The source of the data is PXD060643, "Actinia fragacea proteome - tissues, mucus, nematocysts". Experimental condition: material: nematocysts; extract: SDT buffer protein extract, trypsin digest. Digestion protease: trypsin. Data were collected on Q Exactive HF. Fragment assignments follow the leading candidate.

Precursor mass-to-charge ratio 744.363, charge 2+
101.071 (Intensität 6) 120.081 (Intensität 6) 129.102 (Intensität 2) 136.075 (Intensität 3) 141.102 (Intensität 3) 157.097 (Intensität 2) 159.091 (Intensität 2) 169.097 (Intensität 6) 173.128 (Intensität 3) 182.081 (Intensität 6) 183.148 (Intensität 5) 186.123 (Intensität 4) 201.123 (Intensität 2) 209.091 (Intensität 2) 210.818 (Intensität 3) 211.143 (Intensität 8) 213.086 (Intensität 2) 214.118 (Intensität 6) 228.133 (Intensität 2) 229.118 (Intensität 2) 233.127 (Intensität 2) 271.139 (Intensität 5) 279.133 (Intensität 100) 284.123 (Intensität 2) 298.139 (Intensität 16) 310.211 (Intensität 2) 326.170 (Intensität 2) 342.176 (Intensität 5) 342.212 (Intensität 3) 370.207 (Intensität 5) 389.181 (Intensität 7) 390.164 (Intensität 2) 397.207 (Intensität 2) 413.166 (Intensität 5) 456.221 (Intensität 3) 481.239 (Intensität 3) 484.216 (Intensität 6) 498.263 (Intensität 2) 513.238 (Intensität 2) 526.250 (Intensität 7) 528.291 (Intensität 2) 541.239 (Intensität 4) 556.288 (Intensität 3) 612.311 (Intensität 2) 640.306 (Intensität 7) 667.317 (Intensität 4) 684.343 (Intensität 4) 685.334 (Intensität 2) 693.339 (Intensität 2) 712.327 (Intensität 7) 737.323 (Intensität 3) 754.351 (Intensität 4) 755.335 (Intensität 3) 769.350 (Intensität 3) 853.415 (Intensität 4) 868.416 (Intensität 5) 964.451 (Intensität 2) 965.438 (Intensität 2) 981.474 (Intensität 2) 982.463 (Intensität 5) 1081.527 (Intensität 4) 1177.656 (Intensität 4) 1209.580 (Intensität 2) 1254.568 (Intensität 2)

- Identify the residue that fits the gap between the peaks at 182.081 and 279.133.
  The difference is 97.052, which corresponds to proline (P), residue mass 97.053.

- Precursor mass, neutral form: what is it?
  Subtract 1.00728 from the m/z and multiply the result by 2: 1486.711 Da.

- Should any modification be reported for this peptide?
  Nope.

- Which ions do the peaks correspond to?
  182.081 (y1); 279.133 (y2); 229.118 (b2); 326.170 (b3); 397.207 (b4); 526.250 (b5); 712.327 (b6); 769.350 (b7); 868.416 (b8); 982.463 (b9); 1081.527 (b10); 1209.580 (b11); 389.181 (y3-H2O); 390.164 (y3-NH3); 964.451 (b9-H2O); 965.438 (b9-NH3); 201.123 (a2); 129.102 (internal GV-CO); 141.102 (internal PA-CO); 157.097 (internal GV); 169.097 (internal PA); 186.123 (internal VN-CO); 213.086 (internal DP); 214.118 (internal VN); 228.133 (internal VQ); 271.139 (internal GVN); 284.123 (internal DPA); 298.139 (internal PAE); 342.176 (internal NVQ); 370.207 (internal GVNV); 413.166 (internal DPAE); 484.216 (internal PAEW); 541.239 (internal PAEWG); 640.306 (internal PAEWGV); 101.071 (imm Q); 136.075 (imm Y); 159.091 (imm W)

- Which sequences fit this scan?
  LDPAEWGVNVQPY
Est. probability: 99%
Not ruled out: none